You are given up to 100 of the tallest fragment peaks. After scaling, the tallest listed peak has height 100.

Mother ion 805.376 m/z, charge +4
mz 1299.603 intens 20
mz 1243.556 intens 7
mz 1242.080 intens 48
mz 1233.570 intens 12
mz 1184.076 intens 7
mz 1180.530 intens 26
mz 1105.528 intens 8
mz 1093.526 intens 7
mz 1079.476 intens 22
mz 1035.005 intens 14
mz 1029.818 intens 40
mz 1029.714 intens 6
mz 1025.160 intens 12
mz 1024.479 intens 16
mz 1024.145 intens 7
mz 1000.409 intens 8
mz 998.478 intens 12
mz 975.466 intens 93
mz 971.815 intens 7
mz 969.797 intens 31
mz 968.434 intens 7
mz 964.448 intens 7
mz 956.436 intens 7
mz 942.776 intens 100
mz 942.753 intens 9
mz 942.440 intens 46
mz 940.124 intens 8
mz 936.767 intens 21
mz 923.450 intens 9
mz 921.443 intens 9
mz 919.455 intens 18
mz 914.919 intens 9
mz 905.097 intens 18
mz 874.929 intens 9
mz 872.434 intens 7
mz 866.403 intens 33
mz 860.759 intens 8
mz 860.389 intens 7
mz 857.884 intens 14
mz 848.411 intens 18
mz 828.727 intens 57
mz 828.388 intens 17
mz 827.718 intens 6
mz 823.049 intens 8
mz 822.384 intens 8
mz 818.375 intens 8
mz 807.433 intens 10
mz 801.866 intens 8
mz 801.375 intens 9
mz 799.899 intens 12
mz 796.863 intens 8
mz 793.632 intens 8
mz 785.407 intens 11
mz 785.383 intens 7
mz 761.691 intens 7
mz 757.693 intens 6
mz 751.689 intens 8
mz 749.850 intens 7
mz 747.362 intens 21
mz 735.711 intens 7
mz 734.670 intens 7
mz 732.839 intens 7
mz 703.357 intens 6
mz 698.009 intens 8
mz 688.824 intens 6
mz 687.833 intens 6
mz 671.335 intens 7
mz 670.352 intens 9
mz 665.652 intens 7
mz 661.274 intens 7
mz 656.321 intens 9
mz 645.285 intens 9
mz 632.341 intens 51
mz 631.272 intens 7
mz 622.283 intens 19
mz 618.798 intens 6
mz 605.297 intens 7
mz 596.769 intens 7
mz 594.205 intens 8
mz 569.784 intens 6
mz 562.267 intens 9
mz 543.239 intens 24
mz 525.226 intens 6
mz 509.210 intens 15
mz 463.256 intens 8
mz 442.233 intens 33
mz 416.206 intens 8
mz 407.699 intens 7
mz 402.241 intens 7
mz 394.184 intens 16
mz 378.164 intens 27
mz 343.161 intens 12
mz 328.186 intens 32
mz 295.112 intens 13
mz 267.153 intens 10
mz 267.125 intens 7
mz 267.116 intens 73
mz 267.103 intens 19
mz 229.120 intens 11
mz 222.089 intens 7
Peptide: MYVDLNPDSDKIIYSHFTC[Carbamidomethyl]ATDTENIR
How sure: 0.99
Mods: carbamidomethylation on C19
Calculated mass: 3217.4696 Da
Cleavages seen: 17 of 26
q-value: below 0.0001
Labelled peaks: 229.120 = DL internal; 267.116 = a2; 295.112 = b2; 328.186 = VDL internal; 343.161 = DLN internal; 378.164 = YVD internal; 394.184 = b3; 402.241 = y3; 442.233 = VDLN internal; 509.210 = b4; 543.239 = PDSDK internal; 622.283 = b5; 631.272 = b11-NH3^2; 632.341 = y5; 656.321 = PDSDKI internal; 732.839 = y12^2; 747.362 = y6; 757.693 = y19^3; 828.388 = y21^3; 848.411 = y7; 857.884 = y14^2; 866.403 = y22^3; 919.455 = y8; 942.440 = y24^3; 942.776 = y24^3 13C; 975.466 = y25^3; 1029.818 = y26^3; 1035.005 = y17^2; 1079.476 = y9; 1180.530 = y10; 1233.570 = y21-NH3^2; 1242.080 = y21^2

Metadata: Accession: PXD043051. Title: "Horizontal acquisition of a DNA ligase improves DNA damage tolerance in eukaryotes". The sample was taken from Adineta vaga. Recorded for this sample: material: whole animal soluble protein extract. Digestion enzyme: trypsin. MS instrument: timsTOF Pro.